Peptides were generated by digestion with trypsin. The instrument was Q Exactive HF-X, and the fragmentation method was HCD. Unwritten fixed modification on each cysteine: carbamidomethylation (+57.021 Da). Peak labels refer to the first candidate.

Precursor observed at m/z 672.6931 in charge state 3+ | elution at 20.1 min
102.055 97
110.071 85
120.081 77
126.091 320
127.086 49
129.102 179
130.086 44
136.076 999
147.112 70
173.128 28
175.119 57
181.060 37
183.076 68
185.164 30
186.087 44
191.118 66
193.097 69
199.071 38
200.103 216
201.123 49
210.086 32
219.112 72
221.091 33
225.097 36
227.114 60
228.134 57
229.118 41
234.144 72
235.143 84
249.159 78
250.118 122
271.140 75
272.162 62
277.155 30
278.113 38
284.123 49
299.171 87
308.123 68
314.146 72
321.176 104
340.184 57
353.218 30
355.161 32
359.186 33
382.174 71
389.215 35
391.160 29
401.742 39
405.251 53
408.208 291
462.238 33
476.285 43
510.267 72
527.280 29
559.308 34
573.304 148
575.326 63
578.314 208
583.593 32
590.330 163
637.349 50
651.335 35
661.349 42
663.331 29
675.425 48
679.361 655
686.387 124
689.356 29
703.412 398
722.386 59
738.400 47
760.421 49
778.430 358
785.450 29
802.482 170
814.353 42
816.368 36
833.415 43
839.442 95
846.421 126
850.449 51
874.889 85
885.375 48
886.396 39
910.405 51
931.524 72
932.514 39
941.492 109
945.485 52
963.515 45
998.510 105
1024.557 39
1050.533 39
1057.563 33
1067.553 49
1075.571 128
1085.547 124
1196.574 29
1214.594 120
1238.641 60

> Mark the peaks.
y1 +K = 147.112 | y2 +S = 234.144 | y3 +S = 321.176 | y4 +S = 408.208 | y5 +K(+42.01) = 578.314 | y6 +T = 679.361 | y6(2+) = 340.184 | y7 +V = 778.430 | y8 +Y = 941.492 | y9 +G = 998.510 | y10 +S = 1085.547 | y11 +E = 1214.594 | b3 +KYI = 405.251 | b4 +A = 476.285 | b5 +N = 590.330 | b6 +L = 703.412 | b7 +V = 802.482 | b7(2+) = 401.742 | b8 +E = 931.524 | b10 +SG = 1075.571 | b11 +Y = 1238.641 | y1-H2O = 129.102 | y1-NH3 = 130.086 | y6-H2O = 661.349 | y7-H2O = 760.421 | y11-H2O = 1196.574 | b5-NH3 = 573.304 | b6-NH3 = 686.387 | b7-NH3 = 785.450 | b10-H2O = 1057.563 | b15-H2O(2+) = 839.442 | int. VT-CO = 173.128 | int. AN = 186.087 | int. GY-CO = 193.097 | int. VT = 201.123 | int. GY = 221.091 | int. NL = 228.134 | int. VE = 229.118 | int. YI-CO = 249.159 | int. TK(+42.01) = 272.162 | int. YI = 277.155 | int. IAN = 299.171 | int. SGY = 308.123 | immonium E = 102.055 | immonium K(ac)-NH3 = 126.091 | immonium Y = 136.076

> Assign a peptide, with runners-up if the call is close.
{"KYIANLVESGYVTK(+42.01)SSSK": "firm"}

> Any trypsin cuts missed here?
1; cleavage was missed after K1.

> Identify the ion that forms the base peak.
What appears at m/z 136.076 is immonium Y, namely the immonium ion of tyrosine.

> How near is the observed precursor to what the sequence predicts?
Theory gives m/z 672.6931; the error is then 0.0 ppm.

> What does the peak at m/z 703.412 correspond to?
The identity of the m/z 703.412 peak is b6: the first 6 residues (KYIANL), charge 1+.